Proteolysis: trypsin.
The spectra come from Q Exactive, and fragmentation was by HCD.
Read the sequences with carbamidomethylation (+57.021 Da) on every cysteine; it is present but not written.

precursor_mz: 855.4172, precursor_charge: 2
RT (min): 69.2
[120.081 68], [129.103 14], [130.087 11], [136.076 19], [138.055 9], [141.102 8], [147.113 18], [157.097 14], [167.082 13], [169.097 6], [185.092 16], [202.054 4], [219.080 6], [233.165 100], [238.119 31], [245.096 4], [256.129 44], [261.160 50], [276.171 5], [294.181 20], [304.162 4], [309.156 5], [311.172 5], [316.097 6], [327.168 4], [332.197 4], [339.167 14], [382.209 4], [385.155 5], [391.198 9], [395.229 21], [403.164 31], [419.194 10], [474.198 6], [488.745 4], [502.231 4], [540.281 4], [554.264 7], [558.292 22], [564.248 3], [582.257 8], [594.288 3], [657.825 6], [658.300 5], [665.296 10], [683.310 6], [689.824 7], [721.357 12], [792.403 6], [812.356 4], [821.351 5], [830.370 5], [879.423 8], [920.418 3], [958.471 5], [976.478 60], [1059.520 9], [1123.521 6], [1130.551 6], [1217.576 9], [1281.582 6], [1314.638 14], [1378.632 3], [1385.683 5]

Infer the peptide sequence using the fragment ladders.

The neutral mass is 1708.820 Da for the 2+ precursor at m/z 855.4172.

y series | from C-terminus | start H2O + H+ (19.018):
y1 147.113: +128.095 = K
y2 294.181: +147.068 = F
y3 395.229: +101.048 = T
y4 558.292: +163.063 = Y
y5 721.357: +163.065 = Y
y7 879.423: +158.066 = perhaps A + S, or G + T (order unknown)
y8 976.478: +97.055 = P
y9 1123.521: +147.043 = M(+15.99)
y11 1281.582: +158.061 = perhaps A + S, or G + T (order unknown)
y12 1378.632: +97.050 = P
From: last y ion; to: whole peptide (MH+); difference: 331.20 = a stretch of undetermined residues

With a proton (1.007) as the starting point, the b ladder from the N-terminus reads:
b2 261.160: +260.153 = perhaps F + L/I (order unknown)
b3 332.197: +71.037 = A

Putting the steps together: [260.153]AP[158.061]M[Oxidation]P[158.066]YYTFK. This is not a full sequence.

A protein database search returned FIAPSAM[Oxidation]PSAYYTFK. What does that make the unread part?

260.153 Da is FI, whose residues add up to 260.152.
158.061 Da is SA, whose residues add up to 158.069.
158.066 Da is SA, whose residues add up to 158.069.
Its calculated mass is 1708.817 Da, and the precursor gives 1708.820.

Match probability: 0.99
What each peak is:
147.113 → y1
294.181 → y2
395.229 → y3
558.292 → y4
721.357 → y5
879.423 → y7
976.478 → y8
488.745 → y8++
1123.521 → y9
1281.582 → y11
1378.632 → y12
689.824 → y12++
261.160 → b2
332.197 → b3
129.103 → y1-H2O
130.087 → y1-NH3
276.171 → y2-H2O
540.281 → y4-H2O
958.471 → y8-H2O
1059.520 → y9-CH4SO
1130.551 → y10-CH4SO
1314.638 → y12-CH4SO
657.825 → y12-CH4SO++
1385.683 → y13-CH4SO
233.165 → a2
141.102 → internal AP-CO
157.097 → internal PS-CO
167.082 → internal PS-H2O
169.097 → internal AP
185.092 → internal PS
219.080 → internal AM[Oxidation]
238.119 → internal APS-H2O
245.096 → internal M[Oxidation]P
256.129 → internal APS
327.168 → internal APSA
403.164 → internal PSAM[Oxidation]
419.194 → internal PSAY
582.257 → internal PSAYY
120.081 → immonium F
136.076 → immonium Y